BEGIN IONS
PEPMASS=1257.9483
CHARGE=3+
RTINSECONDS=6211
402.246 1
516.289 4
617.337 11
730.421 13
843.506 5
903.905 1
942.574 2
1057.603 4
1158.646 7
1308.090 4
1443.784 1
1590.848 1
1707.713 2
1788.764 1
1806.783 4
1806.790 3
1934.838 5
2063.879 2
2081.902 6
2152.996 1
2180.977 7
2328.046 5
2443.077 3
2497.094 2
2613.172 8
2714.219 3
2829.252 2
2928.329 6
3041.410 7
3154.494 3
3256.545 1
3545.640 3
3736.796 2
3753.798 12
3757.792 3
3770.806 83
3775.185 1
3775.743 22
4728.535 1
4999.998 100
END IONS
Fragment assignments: y3 +NLR = 402.246, y4 +N = 516.289, y5 +T = 617.337, y6 +I = 730.421, y7 +I = 843.506, y8 +V = 942.574, y9 +D = 1057.603, y10 +T = 1158.646, y13 +DAV = 1443.784, y14 +F = 1590.848, b14 = 1707.713, b15 +V = 1806.783, b16 +Q = 1934.838, b17 +F = 2081.902, b18 +V = 2180.977, b19 +F = 2328.046, b20 +D = 2443.077, b22 +AV = 2613.172, b23 +T = 2714.219, b24 +D = 2829.252, b25 +V = 2928.329, b26 +I = 3041.410, b27 +I = 3154.494, b15-H2O = 1788.764, b21-NH3 = 2497.094, p = 3770.806
Possible identities: {"EIYC(cam)HLTC(cam)ATDTQNVQFVFDAVTDVIITNNLR with an M+1 precursor": 0.90}
PTMs: carbamidomethylation on C4 and carbamidomethylation on C8
Calculated monoisotopic mass: 3769.8080 Da
Bonds covered: 15 of 31
Observed mass: 3770.823 Da (M+1 peak)
Order taken from the database: E1-N14, A21-V22, N30-R32

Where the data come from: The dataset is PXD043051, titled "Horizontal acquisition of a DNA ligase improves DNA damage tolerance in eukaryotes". Species of origin: Adineta vaga. The proteins were cleaved with trypsin. Instrument of acquisition: timsTOF Pro.